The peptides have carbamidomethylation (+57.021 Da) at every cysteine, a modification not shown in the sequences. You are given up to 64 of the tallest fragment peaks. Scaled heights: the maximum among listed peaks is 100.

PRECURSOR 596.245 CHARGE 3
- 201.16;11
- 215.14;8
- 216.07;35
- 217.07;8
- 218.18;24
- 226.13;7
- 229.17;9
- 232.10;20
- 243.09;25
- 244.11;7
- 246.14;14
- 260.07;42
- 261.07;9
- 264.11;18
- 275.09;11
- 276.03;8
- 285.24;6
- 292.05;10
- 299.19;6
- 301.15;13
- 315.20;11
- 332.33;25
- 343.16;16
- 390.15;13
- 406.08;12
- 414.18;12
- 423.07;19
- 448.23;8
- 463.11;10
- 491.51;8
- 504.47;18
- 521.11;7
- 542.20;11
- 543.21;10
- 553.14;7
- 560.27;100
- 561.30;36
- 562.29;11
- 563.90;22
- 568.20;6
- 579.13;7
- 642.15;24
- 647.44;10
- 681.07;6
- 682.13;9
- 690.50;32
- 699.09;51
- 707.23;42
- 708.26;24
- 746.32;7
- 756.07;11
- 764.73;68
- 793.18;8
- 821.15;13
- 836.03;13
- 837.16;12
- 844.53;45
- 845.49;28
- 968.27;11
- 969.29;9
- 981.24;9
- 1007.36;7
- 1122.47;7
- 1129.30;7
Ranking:
#1 VCMNCDYHFPMNAK: almost certain
PTMs: only the fixed ones
Molecular formula: C75H111N21O22S4
Calculated mass: 1785.7095 Da
Share of listed intensity explained: 55%
Cleavages seen: 12 of 13
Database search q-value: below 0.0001
Species: Bacillus subtilis
Residues whose order the peaks leave open: V1-C2
Fragment matches:
ion	m/z
y2-NH3	201.16
y2	218.18
a2 or y4++	232.10
b2	260.07
y3-NH3	315.20
y3	332.33
y7++	423.07
y4	463.11
y8++	504.47
y5-H2O	542.20
y5	560.27
y5 13C	561.30
y10++	642.15
y11++	699.09
y6	707.23
y6 13C	708.26
y12++	764.73
b13++	821.15
y13++ or y7	844.53
y8	1007.36
y9	1122.47

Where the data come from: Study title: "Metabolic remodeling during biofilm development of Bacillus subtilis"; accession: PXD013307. Taxonomy: Bacillus subtilis subsp. subtilis NCIB 3610 = ATCC 6051 = DSM 10. Protein digestion was performed with trypsin. Tandem mass spectra were obtained by HCD. Fragments were measured at unit resolution, so match them within 0.5 m/z.